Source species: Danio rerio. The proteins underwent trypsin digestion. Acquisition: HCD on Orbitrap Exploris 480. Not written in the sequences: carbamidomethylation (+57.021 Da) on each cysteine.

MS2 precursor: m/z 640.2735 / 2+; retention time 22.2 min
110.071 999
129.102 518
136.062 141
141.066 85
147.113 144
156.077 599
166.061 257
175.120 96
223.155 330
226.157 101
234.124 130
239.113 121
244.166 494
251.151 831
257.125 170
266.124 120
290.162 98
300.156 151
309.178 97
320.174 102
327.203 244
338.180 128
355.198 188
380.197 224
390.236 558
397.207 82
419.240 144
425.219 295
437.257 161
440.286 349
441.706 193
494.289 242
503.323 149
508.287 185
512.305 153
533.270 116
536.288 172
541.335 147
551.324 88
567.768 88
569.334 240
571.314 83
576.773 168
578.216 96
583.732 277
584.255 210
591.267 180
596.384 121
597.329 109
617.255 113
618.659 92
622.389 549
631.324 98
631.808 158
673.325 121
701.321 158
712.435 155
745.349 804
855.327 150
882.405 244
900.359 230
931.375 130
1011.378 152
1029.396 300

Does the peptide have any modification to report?
No, none to report.

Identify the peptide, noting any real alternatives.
{"IHEGCEEPATH": "99%"}

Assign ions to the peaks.
110.071: imm H
156.077: y1+
223.155: a2+
239.113: y2-H2O+
251.151: b2+
257.125: y2+
380.197: b3+
425.219: y4+
583.732: y10++
855.327: b7+
900.359: y8+
1011.378: y9-H2O+
1029.396: y9+